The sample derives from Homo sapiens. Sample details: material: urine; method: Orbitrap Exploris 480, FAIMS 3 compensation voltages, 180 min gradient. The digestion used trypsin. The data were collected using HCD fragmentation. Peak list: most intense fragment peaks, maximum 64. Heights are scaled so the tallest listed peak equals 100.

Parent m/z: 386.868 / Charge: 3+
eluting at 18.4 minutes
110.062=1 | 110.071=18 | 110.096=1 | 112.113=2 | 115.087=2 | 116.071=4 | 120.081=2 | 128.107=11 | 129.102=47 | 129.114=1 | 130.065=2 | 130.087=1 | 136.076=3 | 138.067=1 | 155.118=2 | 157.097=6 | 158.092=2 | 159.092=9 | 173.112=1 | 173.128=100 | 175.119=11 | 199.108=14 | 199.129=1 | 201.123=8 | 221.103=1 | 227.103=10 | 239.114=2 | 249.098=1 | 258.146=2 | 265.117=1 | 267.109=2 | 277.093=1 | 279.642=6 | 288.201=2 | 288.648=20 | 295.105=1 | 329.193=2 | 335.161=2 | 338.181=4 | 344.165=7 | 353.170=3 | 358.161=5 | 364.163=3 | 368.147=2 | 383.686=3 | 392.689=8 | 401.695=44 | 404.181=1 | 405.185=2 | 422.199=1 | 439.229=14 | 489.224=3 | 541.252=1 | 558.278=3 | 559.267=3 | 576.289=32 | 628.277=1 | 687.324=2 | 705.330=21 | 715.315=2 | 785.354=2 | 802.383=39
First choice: TVGVPEHTYR
Probability correct: 0.99
Elemental formula: C51H79N15O16; Explained intensity: 87%; Cleavages seen: 8 of 9; Taxon: Homo sapiens
Ion assignments:
- imm(H), 110.071
- VG-CO internal, 129.102
- imm(R), 129.114
- imm(Y), 136.076
- VG internal, 157.097
- y1-NH3, 158.092
- a2, 173.128
- y1, 175.119
- PE-CO internal, 199.108
- b2, 201.123
- HT-H2O internal, 221.103
- PE internal, 227.103
- HT internal, 239.114
- EH-H2O internal, 249.098
- b3, 258.146
- TY internal, 265.117
- EH internal, 267.109
- y4-H2O(2+), 279.642
- y4(2+), 288.648
- y2, 338.181
- y5-H2O(2+), 344.165
- y5(2+), 353.170
- PEH internal, 364.163
- y6-H2O(2+), 392.689
- y6(2+), 401.695
- y3-NH3, 422.199
- y3, 439.229
- y4-H2O, 558.278
- y4-NH3, 559.267
- y4, 576.289
- y5-H2O, 687.324
- y5, 705.330
- y6-NH3, 785.354
- y6, 802.383